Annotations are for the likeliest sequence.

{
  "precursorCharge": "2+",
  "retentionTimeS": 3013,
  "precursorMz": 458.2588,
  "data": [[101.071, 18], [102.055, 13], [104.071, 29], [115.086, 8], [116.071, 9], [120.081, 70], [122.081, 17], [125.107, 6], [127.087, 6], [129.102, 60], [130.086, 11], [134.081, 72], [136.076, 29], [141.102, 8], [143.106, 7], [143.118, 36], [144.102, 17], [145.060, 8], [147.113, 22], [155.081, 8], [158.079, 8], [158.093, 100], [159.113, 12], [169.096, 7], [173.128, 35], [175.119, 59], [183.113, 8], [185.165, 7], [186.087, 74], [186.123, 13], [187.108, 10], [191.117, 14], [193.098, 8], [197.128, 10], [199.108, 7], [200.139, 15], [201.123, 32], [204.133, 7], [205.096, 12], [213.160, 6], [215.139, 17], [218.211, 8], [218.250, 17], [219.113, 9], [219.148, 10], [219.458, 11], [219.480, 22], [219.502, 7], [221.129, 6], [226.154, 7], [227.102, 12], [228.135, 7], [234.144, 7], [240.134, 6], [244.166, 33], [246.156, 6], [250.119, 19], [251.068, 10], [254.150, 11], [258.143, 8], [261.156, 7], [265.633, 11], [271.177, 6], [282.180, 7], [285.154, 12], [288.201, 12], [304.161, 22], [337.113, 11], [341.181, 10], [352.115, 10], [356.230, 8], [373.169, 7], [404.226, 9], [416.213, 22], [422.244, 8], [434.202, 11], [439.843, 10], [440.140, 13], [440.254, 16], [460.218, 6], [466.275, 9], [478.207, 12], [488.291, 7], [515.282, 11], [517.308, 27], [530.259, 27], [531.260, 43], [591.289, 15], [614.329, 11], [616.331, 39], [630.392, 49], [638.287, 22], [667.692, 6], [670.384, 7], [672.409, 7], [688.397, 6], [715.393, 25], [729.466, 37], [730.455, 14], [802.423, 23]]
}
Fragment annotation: 147.113 -> y1, 244.166 -> y2, 416.213 -> y3, 515.282 -> y4, 258.143 -> y4^2, 616.331 -> y5, 715.393 -> y6, 802.423 -> y7, 201.123 -> b2, 129.102 -> y1-H2O, 130.086 -> y1-NH3, 226.154 -> y2-H2O, 183.113 -> b2-H2O, 282.180 -> b3-H2O, 173.128 -> a2
Possible identities:
#1 LSVTVD[+57.0215]PK (90%)
PTMs: carbamidomethylation on D6
Formula: C40H70N10O14
Share of listed intensity explained: 20%
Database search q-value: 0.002
Protein: Vigilin (HDLBP, Q00341)
Residues: 1055-1062
Measured neutral mass: 914.503 Da
Stretches of unproven order: none

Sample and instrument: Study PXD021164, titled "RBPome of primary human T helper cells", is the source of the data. Derived from Homo sapiens. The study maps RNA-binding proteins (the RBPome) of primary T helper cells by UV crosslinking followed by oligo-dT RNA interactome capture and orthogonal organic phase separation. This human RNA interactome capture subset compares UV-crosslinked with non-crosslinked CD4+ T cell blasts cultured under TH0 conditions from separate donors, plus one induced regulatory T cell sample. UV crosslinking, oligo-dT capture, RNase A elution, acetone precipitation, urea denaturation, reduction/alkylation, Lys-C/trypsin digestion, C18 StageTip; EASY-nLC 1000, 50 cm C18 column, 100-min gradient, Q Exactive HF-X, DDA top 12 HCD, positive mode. The protease here was trypsin. Fragmentation: HCD.